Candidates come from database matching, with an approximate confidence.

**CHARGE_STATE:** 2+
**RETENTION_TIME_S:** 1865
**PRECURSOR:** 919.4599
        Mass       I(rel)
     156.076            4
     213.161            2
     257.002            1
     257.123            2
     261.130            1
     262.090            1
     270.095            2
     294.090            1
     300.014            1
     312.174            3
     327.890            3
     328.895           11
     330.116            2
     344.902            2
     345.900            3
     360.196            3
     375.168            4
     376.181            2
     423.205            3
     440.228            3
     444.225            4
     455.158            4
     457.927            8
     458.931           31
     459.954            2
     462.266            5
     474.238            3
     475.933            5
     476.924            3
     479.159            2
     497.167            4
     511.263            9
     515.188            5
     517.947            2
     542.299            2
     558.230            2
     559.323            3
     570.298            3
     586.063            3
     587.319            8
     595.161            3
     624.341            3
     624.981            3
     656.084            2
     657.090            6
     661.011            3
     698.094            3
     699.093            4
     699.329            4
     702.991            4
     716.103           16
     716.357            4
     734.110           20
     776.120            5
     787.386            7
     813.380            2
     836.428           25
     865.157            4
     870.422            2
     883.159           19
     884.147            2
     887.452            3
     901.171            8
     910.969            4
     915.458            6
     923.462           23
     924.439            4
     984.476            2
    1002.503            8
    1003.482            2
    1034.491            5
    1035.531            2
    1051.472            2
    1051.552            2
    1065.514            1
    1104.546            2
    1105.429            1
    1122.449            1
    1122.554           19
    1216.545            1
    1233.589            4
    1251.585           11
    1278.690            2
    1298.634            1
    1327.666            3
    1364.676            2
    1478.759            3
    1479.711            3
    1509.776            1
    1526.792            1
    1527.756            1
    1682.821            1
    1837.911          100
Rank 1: VLM[Oxidation]NLEAQSPDIAQGVH
Estimated confidence: confident
Precursor mass error: +0.7 ppm; Cleavages seen: 11 of 16; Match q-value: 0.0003
Fragment matches: y1 at 156.08, b2 at 213.16, internal AQG at 257.12, b3 at 360.20, internal LM[Oxidation]N at 375.17, y4-NH3 at 423.21, y4 at 440.23, b4 at 474.24, y5 at 511.26, a5 at 559.32, b5-NH3 at 570.30, b5 at 587.32, y6 at 624.34, b6-NH3 at 699.33, b6 at 716.36, y15++ at 813.38, y8 at 836.43, b8 at 915.46, y9 at 923.46, b9-H2O at 984.48, b9 at 1002.50, y10-NH3 at 1034.49, y11-H2O at 1104.55, y11 at 1122.55, y12-H2O at 1233.59, y12 at 1251.59, b12 at 1327.67, y13 at 1364.68, b16 at 1682.82, prec at 1837.91

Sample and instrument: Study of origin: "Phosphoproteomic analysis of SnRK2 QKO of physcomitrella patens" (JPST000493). Experimental condition: organism: Physcomitrella patens. Digestion was done with trypsin. The instrument used was TripleTOF 5600.